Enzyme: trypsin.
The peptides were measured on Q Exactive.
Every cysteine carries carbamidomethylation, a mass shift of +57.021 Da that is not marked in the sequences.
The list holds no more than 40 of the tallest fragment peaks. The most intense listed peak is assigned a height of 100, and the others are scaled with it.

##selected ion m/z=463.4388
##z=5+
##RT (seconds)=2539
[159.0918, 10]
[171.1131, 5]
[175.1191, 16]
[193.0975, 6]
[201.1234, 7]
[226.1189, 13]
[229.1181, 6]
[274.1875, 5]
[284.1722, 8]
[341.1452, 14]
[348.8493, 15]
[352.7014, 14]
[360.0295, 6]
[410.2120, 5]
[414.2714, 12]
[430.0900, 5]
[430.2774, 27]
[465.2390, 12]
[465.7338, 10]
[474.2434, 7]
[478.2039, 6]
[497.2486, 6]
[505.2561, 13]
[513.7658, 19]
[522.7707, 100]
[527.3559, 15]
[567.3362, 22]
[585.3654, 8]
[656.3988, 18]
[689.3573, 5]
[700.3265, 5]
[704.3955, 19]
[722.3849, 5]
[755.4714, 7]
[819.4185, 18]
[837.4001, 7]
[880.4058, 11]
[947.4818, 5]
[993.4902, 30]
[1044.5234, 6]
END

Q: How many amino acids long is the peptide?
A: The peptide is 21 residues long.

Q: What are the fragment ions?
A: 159.0918 -> imm(W) | 171.1131 -> b2 | 175.1191 -> y1 | 226.1189 -> internal PQ | 274.1875 -> y2 | 284.1722 -> y5^2+ | 341.1452 -> internal PQD | 348.8493 -> y9^3+ | 352.7014 -> y6^2+ | 410.2120 -> y7^2+ | 430.2774 -> y4 | 465.2390 -> y8-H2O^2+ | 465.7338 -> y8-NH3^2+ | 474.2434 -> y8^2+ | 478.2039 -> internal PQDH | 497.2486 -> b10^2+ | 513.7658 -> y9-H2O^2+ | 522.7707 -> y9^2+ | 567.3362 -> y5 | 689.3573 -> y12^2+ | 704.3955 -> y6 | 819.4185 -> y7 | 837.4001 -> b8 | 947.4818 -> y8 | 993.4902 -> b10

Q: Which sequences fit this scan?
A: IGWGHQASVGYLPQDHHGVVR
Certainty: 0.99

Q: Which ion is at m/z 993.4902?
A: m/z 993.4902 is due to b10, that is, the first 10 residues (IGWGHQASVG), charge 1+.

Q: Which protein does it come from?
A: Probable ATP-binding protein YbiT (MXAN_4586, Q1D3L9), residues 373 to 393.

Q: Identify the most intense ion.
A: m/z 522.7707 is due to y9^2+, that is, the last 9 residues (PQDHHGVVR), charge 2+.

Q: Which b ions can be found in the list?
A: b2, b8 and b10.